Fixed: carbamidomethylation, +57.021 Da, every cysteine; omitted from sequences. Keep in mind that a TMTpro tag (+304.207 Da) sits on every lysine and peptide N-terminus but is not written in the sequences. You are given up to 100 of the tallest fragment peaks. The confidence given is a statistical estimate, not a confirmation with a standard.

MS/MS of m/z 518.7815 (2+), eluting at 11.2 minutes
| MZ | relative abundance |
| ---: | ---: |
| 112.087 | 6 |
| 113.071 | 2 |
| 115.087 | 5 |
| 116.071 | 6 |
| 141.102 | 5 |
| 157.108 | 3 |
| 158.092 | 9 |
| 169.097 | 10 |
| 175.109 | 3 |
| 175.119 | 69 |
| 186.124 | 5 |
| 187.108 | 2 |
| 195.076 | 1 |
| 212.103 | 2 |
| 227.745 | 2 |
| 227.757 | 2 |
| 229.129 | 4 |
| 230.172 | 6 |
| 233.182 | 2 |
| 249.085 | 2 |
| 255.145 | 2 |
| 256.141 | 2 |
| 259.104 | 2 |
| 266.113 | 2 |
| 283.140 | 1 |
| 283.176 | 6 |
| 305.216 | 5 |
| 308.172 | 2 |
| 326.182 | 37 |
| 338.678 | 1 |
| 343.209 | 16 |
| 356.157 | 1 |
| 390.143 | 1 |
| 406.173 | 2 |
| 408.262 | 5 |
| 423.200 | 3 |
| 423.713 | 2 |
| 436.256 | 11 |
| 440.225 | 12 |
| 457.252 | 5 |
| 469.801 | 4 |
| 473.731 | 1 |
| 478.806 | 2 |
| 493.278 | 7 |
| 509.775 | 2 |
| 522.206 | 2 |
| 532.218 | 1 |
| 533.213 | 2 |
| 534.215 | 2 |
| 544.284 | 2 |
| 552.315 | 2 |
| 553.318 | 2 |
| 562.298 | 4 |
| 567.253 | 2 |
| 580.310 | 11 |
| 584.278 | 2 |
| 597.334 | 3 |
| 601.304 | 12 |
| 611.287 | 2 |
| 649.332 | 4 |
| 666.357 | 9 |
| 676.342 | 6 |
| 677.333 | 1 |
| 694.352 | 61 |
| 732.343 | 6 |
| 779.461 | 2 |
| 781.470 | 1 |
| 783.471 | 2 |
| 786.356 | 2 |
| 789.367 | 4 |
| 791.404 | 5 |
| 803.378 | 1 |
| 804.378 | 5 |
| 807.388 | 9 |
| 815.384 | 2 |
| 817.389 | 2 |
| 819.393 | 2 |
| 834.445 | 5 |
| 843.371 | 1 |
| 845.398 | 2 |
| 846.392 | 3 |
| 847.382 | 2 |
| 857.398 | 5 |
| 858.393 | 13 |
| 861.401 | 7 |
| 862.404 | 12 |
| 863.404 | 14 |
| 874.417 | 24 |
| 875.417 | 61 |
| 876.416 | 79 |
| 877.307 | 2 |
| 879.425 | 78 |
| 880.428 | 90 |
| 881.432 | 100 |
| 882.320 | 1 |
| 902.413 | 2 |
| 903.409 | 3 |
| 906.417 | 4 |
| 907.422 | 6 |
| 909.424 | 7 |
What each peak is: y1 at 175.119; y3 at 343.209; y4 at 457.252; y4^2+ at 229.129; y5 at 544.284; y6 at 601.304; b1 at 436.256; b2 at 493.278; b3 at 580.310; b4 at 694.352; b5 at 791.404; y1-H2O at 157.108; y1-NH3 at 158.092; y3-NH3 at 326.182; y4-NH3 at 440.225; y6-NH3 at 584.278; b3-H2O at 562.298; b4-H2O at 676.342; a1 at 408.262; a3 at 552.315; a4 at 666.357; precursor-H2O^2+ at 509.775; int. GSN at 259.104; int. NPA at 283.140; int. GSNP at 356.157; immonium R-NH3 at 112.087; tag ion at 305.216
Match: MGSNPAR (confidence 99%)
Modifications: only the fixed ones | Formula: C36[13C]7H74N12[15N]2O13S | Mass error: +2.7 ppm | Explained intensity: 32% | Cleavages seen: 6 of 6 | Source protein: Elongation factor G, mitochondrial (GFM1, Q96RP9) | Species: Homo sapiens | Measured neutral mass: 1035.548 Da | Stretches of unproven order: none

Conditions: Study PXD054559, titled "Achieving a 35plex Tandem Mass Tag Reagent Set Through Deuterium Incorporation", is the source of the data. The sample originates from Homo sapiens. Sample conditions: material: cells. The digest was prepared with trypsin. The fragments were produced by HCD.